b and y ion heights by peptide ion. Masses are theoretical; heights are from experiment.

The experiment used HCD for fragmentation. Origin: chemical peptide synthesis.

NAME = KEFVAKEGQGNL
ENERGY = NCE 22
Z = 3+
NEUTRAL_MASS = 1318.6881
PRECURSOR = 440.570
peak_mz, norm. int. (%), annotation
132.10, 28, y1
246.14, 4, y2
258.14, 4, b2
288.16, 4, b5(2+)
303.17, 2, y3
352.21, 2, b6(2+)
405.21, 15, b3
416.73, 4, b7(2+)
445.24, 4, b8(2+)
504.28, 39, b4
509.27, 23, b9(2+)
537.78, 18, b10(2+)
575.32, 27, b5
594.80, 100, b11(2+)
596.30, 25, y11(2+)
617.29, 2, y6
703.41, 2, b6
745.38, 2, y7

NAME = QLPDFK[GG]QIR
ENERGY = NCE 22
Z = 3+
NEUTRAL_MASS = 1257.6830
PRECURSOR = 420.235
peak_mz, norm. int. (%), annotation
175.12, 5, y1
242.15, 9, b2
288.20, 8, y2
329.70, 7, y4(2+)
403.24, 15, y5(2+)
416.26, 23, y3
422.22, 2, b6(2+)
460.75, 5, y6(2+)
509.28, 100, y7(2+)
565.82, 4, y8(2+)
658.40, 4, y4
805.47, 3, y5
843.44, 1, b6
920.49, 2, y6

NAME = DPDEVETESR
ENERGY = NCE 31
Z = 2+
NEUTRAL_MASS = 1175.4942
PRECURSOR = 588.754
peak_mz, norm. int. (%), annotation
175.12, 12, y1
213.09, 38, b2
262.15, 22, y2
328.11, 43, b3
391.19, 9, y3
457.16, 47, b4
492.24, 39, y4
531.24, 34, y9(2+)
556.22, 13, b5
621.28, 100, y5
685.27, 5, b6
720.35, 86, y6
849.39, 47, y7
964.42, 59, y8

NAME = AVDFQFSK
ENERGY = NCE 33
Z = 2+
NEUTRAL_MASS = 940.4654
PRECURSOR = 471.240
peak_mz, norm. int. (%), annotation
147.11, 21, y1
171.11, 31, b2
234.14, 21, y2
286.14, 9, b3
381.21, 38, y3
509.27, 12, y4
656.34, 29, y5
771.37, 100, y6
870.44, 6, y7

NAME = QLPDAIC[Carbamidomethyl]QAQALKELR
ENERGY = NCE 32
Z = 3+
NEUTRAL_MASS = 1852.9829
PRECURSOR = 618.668
peak_mz, norm. int. (%), annotation
175.12, 15, y1
242.15, 19, b2
288.20, 19, y2
365.23, 2, y6(2+)
417.25, 9, y3
464.78, 3, y8(2+)
525.27, 1, b5
528.81, 3, y9(2+)
545.34, 11, y4
608.83, 37, y10(2+)
658.42, 11, y5
665.37, 17, y11(2+)
700.89, 29, y12(2+)
729.46, 17, y6
758.40, 21, y13(2+)
806.93, 100, y14(2+)
857.52, 14, y7
928.56, 17, y8
1056.62, 10, y9
1216.65, 23, y10
1329.73, 3, y11

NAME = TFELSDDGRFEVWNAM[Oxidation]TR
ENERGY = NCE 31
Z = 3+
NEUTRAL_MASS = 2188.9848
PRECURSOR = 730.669
peak_mz, norm. int. (%), annotation
175.12, 13, y1
249.12, 100, b2
276.17, 7, y2
378.17, 49, b3
423.20, 2, y3
447.22, 1, y7(2+)
491.25, 3, b4
494.24, 8, y4
578.28, 1, b5
608.28, 16, y5
691.84, 45, y11(2+)
749.35, 34, y12(2+)
794.36, 15, y6
806.86, 23, y13(2+)
850.38, 96, y14(2+)
893.43, 8, y7
906.92, 80, y15(2+)
971.44, 99, y16(2+)
1021.46, 2, b9
1022.47, 2, y8
1044.98, 4, y17(2+)
1169.54, 4, y9
1297.57, 3, b11
1396.64, 4, b12

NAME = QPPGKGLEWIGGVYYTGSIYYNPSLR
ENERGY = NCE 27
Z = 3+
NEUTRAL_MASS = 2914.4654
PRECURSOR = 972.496
peak_mz, norm. int. (%), annotation
175.12, 10, y1
226.12, 4, b2
288.20, 2, y2
323.17, 1, b3
375.24, 2, y3
456.73, 2, y7(2+)
472.29, 35, y4
582.31, 4, b11(2+)
586.33, 27, y5
610.82, 1, b12(2+)
635.82, 2, y11(2+)
660.36, 2, b13(2+)
717.36, 3, y12(2+)
741.89, 2, b14(2+)
749.39, 43, y6
798.89, 2, y13(2+)
807.44, 1, b8
823.42, 2, b15(2+)
873.95, 1, b16(2+)
912.46, 100, y7
945.97, 2, b18(2+)
993.52, 4, b9
1002.51, 2, b19(2+)
1025.54, 26, y8
1106.60, 3, b10
1112.57, 24, y9
1163.62, 1, b11
1165.58, 3, b21(2+)
1169.59, 60, y10
1204.60, 7, y21(2+)
1220.64, 2, b12
1270.64, 50, y11
1319.71, 2, b13
1345.68, 6, y24(2+)
1433.71, 24, y12
1482.77, 1, b14
1596.77, 21, y13
1695.84, 1, y14
1752.86, 1, y15
1809.88, 5, y16

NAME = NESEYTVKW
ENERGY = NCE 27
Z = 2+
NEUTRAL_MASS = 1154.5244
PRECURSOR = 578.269
peak_mz, norm. int. (%), annotation
205.10, 25, y1
244.09, 55, b2
331.12, 6, b3
333.19, 48, y2
432.26, 8, y3
460.17, 6, b4
533.31, 18, y4
623.23, 3, b5
696.37, 28, y5
724.28, 5, b6
823.35, 2, b7
825.41, 17, y6
912.45, 100, y7
951.44, 2, b8
1041.49, 5, y8

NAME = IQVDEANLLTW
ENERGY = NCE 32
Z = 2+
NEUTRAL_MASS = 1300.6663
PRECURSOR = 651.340
peak_mz, norm. int. (%), annotation
205.10, 99, y1
242.15, 38, b2
306.14, 100, y2
341.22, 11, b3
419.23, 3, y3
456.25, 4, b4
585.29, 8, b5
656.33, 15, b6
770.37, 38, b7
883.45, 35, b8
996.54, 6, b9

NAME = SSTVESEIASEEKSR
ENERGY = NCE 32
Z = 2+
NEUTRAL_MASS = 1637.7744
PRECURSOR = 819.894
peak_mz, norm. int. (%), annotation
175.07, 3, b2
175.12, 10, y1
262.15, 14, y2
276.12, 27, b3
375.19, 14, b4
390.25, 14, y3
504.23, 8, b5
519.29, 15, y4
568.28, 8, y10(2+)
591.26, 3, b6
632.80, 12, y11(2+)
648.33, 14, y5
682.34, 14, y12(2+)
720.30, 7, b7
732.86, 10, y13(2+)
735.36, 49, y6
776.38, 7, y14(2+)
806.40, 100, y7
919.48, 66, y8
1048.53, 34, y9
1135.56, 97, y10
1264.60, 88, y11
1363.67, 15, y12

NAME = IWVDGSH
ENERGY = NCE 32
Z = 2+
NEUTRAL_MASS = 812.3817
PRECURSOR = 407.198
peak_mz, norm. int. (%), annotation
156.08, 100, y1
243.11, 19, y2
300.13, 43, y3
300.17, 14, b2
415.16, 50, y4
514.23, 61, y5
700.30, 21, y6

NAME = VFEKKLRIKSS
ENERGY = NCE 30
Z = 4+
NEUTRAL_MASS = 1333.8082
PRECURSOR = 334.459
peak_mz, norm. int. (%), annotation
106.05, 33, y1
193.08, 22, y2
321.18, 5, y3
352.23, 7, y6(2+)
363.56, 3, y9(3+)
412.59, 100, y10(3+)
416.27, 27, y7(2+)
480.32, 85, y8(2+)
544.84, 34, y9(2+)
590.36, 10, y5
703.45, 36, y6
831.54, 41, y7

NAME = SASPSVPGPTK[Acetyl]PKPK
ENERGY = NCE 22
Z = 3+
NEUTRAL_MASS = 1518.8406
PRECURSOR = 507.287
peak_mz, norm. int. (%), annotation
159.08, 23, b2
246.11, 19, b3
419.26, 2, y7(2+)
469.31, 4, y4
496.30, 48, y9(2+)
529.26, 2, b6
545.83, 4, y10(2+)
589.35, 8, y11(2+)
637.88, 100, y12(2+)
681.39, 62, y13(2+)
716.91, 2, y14(2+)
894.54, 1, y8
991.59, 12, y9

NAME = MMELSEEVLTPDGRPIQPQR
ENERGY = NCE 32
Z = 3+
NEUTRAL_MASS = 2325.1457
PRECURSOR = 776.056
peak_mz, norm. int. (%), annotation
175.12, 13, y1
263.09, 39, b2
392.13, 42, b3
400.23, 5, y3
476.28, 54, y8(2+)
582.32, 20, y10(2+)
632.84, 20, y11(2+)
689.38, 36, y12(2+)
738.43, 10, y6
738.92, 24, y13(2+)
803.44, 29, y14(2+)
867.96, 36, y15(2+)
911.48, 100, y16(2+)
951.55, 8, y8
968.02, 44, y17(2+)
1032.54, 37, y18(2+)
1098.06, 9, y19(2+)